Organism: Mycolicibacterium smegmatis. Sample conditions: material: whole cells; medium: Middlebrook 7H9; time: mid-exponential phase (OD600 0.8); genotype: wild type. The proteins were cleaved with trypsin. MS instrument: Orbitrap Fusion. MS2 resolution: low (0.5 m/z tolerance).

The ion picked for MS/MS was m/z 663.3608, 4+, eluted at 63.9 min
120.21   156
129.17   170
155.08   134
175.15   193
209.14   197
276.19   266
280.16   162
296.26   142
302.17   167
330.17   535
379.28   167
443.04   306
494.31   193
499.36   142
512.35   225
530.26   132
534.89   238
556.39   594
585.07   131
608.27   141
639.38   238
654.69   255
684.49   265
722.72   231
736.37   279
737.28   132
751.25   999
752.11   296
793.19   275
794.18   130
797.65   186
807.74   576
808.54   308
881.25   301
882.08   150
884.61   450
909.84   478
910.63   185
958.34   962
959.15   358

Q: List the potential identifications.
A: AHAVDNQPGFLGFQLLRPVKGETR
Confidence: near certain, 99%

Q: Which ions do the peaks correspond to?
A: [(120.21, "F immonium"), (175.15, "y1"), (209.14, "b2"), (276.19, "y2"), (280.16, "b3"), (379.28, "b4"), (494.31, "b5"), (585.07, "y10(2+)"), (608.27, "b6"), (639.38, "y17(3+)"), (722.72, "y12(2+)"), (736.37, "b7"), (737.28, "b7+i"), (751.25, "y13(2+)"), (807.74, "y14(2+)"), (881.25, "y15(2+)"), (909.84, "y16(2+)"), (958.34, "y17(2+)")]

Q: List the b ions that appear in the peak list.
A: b2, b3, b4, b5, b6 and b7.